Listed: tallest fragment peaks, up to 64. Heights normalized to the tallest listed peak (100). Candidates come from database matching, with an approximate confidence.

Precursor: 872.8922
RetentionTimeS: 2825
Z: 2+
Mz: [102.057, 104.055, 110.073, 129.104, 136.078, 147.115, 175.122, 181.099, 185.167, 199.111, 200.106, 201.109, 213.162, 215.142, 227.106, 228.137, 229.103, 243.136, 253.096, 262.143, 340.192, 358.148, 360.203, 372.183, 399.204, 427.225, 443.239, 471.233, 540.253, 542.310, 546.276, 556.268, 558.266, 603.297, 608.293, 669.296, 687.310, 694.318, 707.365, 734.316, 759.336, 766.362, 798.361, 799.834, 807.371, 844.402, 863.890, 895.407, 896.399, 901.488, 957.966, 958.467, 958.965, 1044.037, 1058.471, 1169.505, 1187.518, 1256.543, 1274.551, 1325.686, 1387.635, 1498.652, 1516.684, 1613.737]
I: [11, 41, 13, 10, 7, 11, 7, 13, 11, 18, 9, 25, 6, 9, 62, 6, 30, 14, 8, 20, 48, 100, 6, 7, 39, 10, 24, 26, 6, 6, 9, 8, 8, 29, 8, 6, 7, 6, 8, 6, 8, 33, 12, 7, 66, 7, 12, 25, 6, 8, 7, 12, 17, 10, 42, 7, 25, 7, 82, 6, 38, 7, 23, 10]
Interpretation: MPELSEYEYGFHDK
Probability: 0.99
Other candidates: none
Modifications: none
Chemical formula: C79H109N17O26S
Calculated monoisotopic mass: 1743.7450 Da
Precursor mass error: +14.2 ppm
Matched intensity: 85%
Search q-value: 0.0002
Species: Brochothrix thermosphacta
Measured neutral mass: 1743.770 Da
Residues whose order the peaks leave open: none
Annotation: y1 = 147.115, y2 = 262.143, y3 = 399.204, y4 = 546.276, y5 = 603.297, y6 = 766.362, y7 = 895.407, y8 = 1058.471, y9 = 1187.518, y10 = 1274.551, y11 = 1387.635, y11++ = 694.318, y12 = 1516.684, y13 = 1613.737, y13++ = 807.371, b2 = 229.103, b3 = 358.148, b4 = 471.233, b5 = 558.266, b6 = 687.310, b13++ = 799.834, y1-H2O = 129.104, y9-H2O = 1169.505, y10-H2O = 1256.543, y13-H2O++ = 798.361, b5-H2O = 540.253, b6-H2O = 669.296, a2 = 201.109, a4 = 443.239, precursor-H2O++ = 863.890, int PE-CO = 199.111, int EL-CO = 215.142, int PE = 227.106, int EL = 243.136, int HD = 253.096, int PEL = 340.192, int PELS = 427.225, int PELSE = 556.268, immonium E = 102.057, immonium M = 104.055, immonium H = 110.073, immonium Y = 136.078

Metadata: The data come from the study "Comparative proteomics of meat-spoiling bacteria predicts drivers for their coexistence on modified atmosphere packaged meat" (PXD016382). Cleavage enzyme: trypsin. MS2 spectra: HCD, acquired on Q Exactive HF-X.